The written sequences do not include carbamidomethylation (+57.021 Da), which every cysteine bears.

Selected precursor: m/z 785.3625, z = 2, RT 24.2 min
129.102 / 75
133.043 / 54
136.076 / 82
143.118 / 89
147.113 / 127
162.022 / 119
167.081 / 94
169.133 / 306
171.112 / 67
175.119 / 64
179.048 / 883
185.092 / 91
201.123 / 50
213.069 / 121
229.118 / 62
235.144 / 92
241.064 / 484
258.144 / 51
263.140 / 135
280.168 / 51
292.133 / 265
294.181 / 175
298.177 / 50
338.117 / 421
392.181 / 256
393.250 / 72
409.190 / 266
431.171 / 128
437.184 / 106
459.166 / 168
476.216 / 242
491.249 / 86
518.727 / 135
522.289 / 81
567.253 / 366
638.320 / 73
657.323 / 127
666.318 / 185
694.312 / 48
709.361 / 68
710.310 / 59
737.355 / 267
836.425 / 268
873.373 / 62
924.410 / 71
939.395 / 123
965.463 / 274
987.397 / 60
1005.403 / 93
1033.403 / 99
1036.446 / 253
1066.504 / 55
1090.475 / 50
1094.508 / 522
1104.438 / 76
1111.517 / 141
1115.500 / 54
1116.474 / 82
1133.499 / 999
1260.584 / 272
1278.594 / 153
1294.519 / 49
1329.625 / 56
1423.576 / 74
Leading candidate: AVTEGAHAVEEPSIC
How sure: 99%
Formula: C65H104N18O25S; Calculated monoisotopic mass: 1568.7141 Da; Mass error: -2.3 ppm; Intensity explained: 35%; Bond coverage: 8 of 14; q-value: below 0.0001; From protein: NADH-ubiquinone oxidoreductase 75 kDa subunit, mitochondrial (NDUFS1, P15690); Protein positions: 713-727; Neutral mass: 1568.710 Da
Matched peaks: 179.048 = y1; 292.133 = y2; 476.216 = y4; 171.112 = b2; 666.318 = b7; 737.355 = b8; 836.425 = b9; 965.463 = b10; 1094.508 = b11; 1278.594 = b13; 1260.584 = b13-H2O; 143.118 = a2; 638.320 = a7; 709.361 = a8; 298.177 = int. PSI; 133.043 = imm(C(cam))

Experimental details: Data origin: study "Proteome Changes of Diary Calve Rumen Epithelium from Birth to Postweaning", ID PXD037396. Species of origin: Bos taurus. Sample details: strain: Holstein; material: rumen epithelium. Proteins were subjected to digestion with trypsin. The instrument in this experiment was Q Exactive HF; ions were fragmented by HCD.